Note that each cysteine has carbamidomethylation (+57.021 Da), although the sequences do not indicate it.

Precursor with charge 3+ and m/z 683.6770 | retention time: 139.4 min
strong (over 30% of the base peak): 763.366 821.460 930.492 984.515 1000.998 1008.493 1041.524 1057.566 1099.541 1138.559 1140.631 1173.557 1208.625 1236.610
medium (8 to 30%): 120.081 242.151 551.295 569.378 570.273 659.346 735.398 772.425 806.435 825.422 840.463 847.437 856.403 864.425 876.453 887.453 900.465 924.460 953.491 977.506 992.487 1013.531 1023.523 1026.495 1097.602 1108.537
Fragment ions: 763.37 = y7, 876.45 = y8, 1023.52 = y9, 551.30 = b5, 1026.50 = b9, 1173.56 = b10, 1008.49 = b9-H2O, 120.08 = imm F
Matches:
1) ALQTHPNYTFIGEEVMAK (possible, 60%)

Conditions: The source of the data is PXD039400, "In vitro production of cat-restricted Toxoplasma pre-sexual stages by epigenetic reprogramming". The study covers Homo sapiens and Toxoplasma gondii RH. Recorded for this sample: strain: RH AP2XII-1 mAID / AP2XI-2 mAID; material: infected human foreskin fibroblast cells; genotype: AP2XII-1 and AP2XI-2 conditional double knockdown (auxin-inducible degron); treatment: indole-3-acetic acid (AP2 depletion); time: 48 h; medium: DMEM with 10% fetal bovine serum. The proteins had been digested by trypsin. Data acquired on Q Exactive HF.